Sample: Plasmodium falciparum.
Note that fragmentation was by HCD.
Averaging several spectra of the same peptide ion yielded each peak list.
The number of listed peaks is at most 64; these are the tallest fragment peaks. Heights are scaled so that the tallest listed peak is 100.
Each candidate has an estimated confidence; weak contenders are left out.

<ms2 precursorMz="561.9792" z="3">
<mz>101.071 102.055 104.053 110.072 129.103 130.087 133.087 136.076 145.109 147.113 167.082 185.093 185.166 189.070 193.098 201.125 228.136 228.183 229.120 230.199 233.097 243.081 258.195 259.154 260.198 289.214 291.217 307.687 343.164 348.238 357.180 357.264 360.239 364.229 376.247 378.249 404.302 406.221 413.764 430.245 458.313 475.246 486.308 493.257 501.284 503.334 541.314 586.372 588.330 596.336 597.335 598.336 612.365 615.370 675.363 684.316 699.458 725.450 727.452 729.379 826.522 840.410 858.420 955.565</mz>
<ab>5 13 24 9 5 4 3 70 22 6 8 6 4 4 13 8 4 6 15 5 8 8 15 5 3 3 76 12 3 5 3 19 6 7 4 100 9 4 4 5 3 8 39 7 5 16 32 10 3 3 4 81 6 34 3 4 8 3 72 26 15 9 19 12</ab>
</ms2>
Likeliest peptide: [iTRAQ4plex]-LVEQLVEMGYSK[iTRAQ4plex]
Posterior probability: 0.99
Mods: an iTRAQ 4-plex tag on the N-terminus and an iTRAQ 4-plex tag on K12
Calculated mass: 1682.9157 Da
Matched intensity: 74%
Bond coverage: 10 of 11
Labelled peaks: {"imm. Q": 101.071, "imm. E": 102.055, "imm. M": 104.053, "imm. Y": 136.076, "intact tag": 145.109, "int(MG)": 189.070, "int(VE-CO)": 201.125, "int(VE)": 229.120, "a1": 230.199, "b1": 258.195, "y1": 291.217, "int(VEQ)": 357.180, "b2": 357.264, "y2-H2O": 360.239, "y2": 378.249, "a3": 458.313, "b3": 486.308, "y3": 541.314, "b4-NH3": 597.335, "y4": 598.336, "a5": 699.458, "b5": 727.452, "y5": 729.379, "b6": 826.522, "y6-H2O": 840.410, "y6": 858.420, "b7": 955.565}